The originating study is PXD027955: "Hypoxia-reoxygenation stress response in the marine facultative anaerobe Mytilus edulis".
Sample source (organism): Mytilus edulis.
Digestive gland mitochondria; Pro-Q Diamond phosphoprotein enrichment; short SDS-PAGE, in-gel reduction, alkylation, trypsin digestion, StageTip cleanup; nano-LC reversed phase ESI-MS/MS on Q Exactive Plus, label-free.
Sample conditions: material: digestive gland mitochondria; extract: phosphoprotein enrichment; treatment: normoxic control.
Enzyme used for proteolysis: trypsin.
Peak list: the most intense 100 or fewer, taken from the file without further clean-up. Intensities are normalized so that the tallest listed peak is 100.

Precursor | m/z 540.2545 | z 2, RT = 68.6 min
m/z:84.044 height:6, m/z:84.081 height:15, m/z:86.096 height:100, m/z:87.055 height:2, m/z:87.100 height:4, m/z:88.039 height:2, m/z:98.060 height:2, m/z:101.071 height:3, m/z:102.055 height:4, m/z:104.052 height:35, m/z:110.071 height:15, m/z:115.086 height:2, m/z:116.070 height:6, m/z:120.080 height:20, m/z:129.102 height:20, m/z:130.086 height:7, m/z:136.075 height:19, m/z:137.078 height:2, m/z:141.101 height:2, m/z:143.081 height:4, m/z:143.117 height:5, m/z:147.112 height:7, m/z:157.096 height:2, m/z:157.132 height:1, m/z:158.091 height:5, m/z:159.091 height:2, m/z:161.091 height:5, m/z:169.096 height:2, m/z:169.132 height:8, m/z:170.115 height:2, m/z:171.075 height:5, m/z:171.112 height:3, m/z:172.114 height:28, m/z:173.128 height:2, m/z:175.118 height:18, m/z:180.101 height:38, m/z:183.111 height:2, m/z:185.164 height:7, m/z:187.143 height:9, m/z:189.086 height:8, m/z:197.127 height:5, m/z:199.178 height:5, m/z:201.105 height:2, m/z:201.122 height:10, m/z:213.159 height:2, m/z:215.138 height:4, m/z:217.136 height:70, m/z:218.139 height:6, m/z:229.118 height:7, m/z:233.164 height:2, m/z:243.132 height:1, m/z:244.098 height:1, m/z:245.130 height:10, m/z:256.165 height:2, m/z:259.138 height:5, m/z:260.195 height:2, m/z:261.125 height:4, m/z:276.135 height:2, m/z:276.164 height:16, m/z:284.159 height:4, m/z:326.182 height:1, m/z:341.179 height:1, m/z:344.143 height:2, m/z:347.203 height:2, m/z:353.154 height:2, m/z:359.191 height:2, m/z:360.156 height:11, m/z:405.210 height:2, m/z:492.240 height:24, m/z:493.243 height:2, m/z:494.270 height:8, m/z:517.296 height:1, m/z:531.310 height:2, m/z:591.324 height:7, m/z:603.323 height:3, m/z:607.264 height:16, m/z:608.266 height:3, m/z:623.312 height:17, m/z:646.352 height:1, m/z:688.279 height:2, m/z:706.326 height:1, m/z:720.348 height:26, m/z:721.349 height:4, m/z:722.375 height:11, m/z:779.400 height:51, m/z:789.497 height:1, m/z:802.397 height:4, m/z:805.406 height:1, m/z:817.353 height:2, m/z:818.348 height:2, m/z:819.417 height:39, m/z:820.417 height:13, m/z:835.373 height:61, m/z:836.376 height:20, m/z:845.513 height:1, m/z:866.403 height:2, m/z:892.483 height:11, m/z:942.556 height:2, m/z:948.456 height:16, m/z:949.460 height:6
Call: MLDLDSETR, 99%
Modified residues: none
Calculated monoisotopic mass: 1078.4965 Da
Precursor error: -1.9 ppm
Matched intensity: 51%
Bonds covered: 8 of 8
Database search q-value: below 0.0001
Species: Mytilus edulis
Residues the ladder does not order: none
Labelled peaks:
86.096  imm. L/I
217.136  a2
835.373  y7
104.052  imm. M
720.348  y6
492.240  y4
836.376  y7 13C
175.118  y1
276.164  y2
948.456  y8
607.264  y5
360.156  b3
245.130  b2
201.122  int. LD-CO
229.118  int. LD
84.044  imm. E-H2O
949.460  y8 13C
218.139  a2 13C
259.138  y2-NH3
158.091  y1-NH3
721.349  y6 13C
102.055  imm. E
87.100  imm. L/I 13C
608.266  y5 13C
405.210  y3
344.143  int. DLD
88.039  imm. D
818.348  y7-NH3
493.243  y4 13C